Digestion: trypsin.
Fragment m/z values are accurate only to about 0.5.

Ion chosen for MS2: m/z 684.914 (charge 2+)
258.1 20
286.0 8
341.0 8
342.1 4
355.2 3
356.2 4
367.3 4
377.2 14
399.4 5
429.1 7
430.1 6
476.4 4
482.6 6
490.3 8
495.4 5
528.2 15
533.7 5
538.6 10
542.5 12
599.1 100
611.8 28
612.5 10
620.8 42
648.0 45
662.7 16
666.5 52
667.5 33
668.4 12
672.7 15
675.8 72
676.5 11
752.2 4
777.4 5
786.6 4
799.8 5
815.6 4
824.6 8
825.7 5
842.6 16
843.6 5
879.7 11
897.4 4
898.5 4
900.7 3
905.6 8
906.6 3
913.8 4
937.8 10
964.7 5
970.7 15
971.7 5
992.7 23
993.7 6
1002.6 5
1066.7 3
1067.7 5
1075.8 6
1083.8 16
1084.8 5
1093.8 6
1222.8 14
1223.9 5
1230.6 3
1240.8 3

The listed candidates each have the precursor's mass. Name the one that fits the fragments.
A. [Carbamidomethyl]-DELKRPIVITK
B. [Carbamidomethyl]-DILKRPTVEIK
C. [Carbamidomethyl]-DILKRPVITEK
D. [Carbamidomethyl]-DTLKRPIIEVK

C fits best. Matches (b and y ions) = 4 for A, 10 for B, 15 for C and 3 for D.

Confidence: very likely
Marked peaks: a2 or y2-18 at 258.1, y3 at 377.2, b3 at 399.4, y4 at 490.3, y9(2+) at 542.5, y10(2+) at 599.1, b5-17 at 666.5, p-18(2+) at 675.8, y7-18 at 824.6, y7 at 842.6, y7+i at 843.6, b7 at 879.7, a8 at 964.7, y8 at 970.7, y8+i at 971.7, b8 at 992.7, b8+i at 993.7, y9-17 at 1066.7, b9-18 at 1075.8, y9 at 1083.8, y9+i at 1084.8, b9 at 1093.8, b10 at 1222.8, b10+i at 1223.9